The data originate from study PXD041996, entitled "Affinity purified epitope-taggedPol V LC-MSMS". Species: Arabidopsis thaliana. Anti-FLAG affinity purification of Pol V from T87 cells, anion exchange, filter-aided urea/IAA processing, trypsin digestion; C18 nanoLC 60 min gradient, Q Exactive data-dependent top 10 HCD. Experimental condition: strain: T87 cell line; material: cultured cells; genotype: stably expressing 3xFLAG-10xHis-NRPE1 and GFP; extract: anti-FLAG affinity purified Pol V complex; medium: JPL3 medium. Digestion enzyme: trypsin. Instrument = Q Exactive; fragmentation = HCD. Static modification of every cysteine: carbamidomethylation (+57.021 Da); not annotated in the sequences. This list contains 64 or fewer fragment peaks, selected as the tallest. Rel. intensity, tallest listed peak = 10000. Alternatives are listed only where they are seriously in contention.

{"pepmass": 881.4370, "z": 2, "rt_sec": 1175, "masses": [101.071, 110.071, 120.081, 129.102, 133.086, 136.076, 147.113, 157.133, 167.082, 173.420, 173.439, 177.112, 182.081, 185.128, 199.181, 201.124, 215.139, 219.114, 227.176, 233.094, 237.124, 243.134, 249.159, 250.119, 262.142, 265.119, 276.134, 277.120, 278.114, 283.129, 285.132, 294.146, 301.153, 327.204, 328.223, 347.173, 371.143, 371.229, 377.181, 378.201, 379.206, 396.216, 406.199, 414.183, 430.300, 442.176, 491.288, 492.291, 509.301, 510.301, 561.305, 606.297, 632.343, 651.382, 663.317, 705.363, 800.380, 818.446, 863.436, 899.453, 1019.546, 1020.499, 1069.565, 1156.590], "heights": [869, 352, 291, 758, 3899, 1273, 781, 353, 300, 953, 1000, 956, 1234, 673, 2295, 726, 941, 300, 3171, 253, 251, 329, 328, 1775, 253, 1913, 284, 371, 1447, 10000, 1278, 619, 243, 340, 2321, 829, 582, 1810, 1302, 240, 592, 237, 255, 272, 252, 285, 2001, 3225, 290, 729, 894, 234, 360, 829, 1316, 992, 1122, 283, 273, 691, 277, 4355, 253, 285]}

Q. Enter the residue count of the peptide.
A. The peptide has 16 residues.

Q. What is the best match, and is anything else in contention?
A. NYVTQSAVVHGLEGCK (confident, 99%)

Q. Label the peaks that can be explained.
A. 147.113 is y1+; 663.317 is y6+; 800.380 is y7+; 899.453 is y8+; 1069.565 is y10+; 278.114 is b2+; 377.181 is b3+; 606.297 is b5+; 863.436 is b8+; 1156.590 is b11+; 129.102 is y1-H2O+; 250.119 is a2+; 101.071 is imm. Q; 110.071 is imm. H; 136.076 is imm. Y

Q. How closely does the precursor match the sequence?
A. m/z (calc) = 881.4331; error = +4.5 ppm.

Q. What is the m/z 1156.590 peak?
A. Ion b11+ is the peak at m/z 1156.590: the first 11 residues (NYVTQSAVVHG), charge 1+.

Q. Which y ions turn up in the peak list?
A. y1, y6, y7, y8 and y10.